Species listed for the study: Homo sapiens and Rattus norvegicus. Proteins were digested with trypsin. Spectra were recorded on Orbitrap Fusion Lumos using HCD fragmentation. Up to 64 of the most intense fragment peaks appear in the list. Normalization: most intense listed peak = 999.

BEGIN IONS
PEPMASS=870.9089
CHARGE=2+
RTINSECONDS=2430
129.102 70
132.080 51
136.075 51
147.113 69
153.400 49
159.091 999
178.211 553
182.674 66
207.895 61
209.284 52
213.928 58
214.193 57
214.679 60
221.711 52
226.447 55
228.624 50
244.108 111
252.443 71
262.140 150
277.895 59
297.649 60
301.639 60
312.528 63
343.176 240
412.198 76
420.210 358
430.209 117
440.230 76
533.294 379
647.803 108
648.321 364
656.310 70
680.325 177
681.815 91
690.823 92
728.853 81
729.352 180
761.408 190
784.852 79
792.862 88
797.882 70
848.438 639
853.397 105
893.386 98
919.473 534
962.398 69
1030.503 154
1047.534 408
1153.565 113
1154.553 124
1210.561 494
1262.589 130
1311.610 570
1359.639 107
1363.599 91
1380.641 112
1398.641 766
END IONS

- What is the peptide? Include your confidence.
  VGWSTM[+31.9898]QASLDLGTDK
Match confidence: fairly confident
Alternative assignments: nothing close

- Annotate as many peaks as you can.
  147.113: y1+
262.140: y2+
420.210: y4+
533.294: y5+
648.321: y6+
761.408: y7+
848.438: y8+
919.473: y9+
1047.534: y10+
1210.561: y11+
1311.610: y12+
656.310: y12++
1398.641: y13+
792.862: y14++
343.176: b3+
430.209: b4+
893.386: b8+
1030.503: y10-NH3+
647.803: y12-NH3++
1380.641: y13-H2O+
690.823: y13-H2O++
412.198: b4-H2O+
962.398: b9-H2O+
129.102: a2+
244.108: int(GW)
159.091: imm(W)

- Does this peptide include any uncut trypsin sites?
  There are none.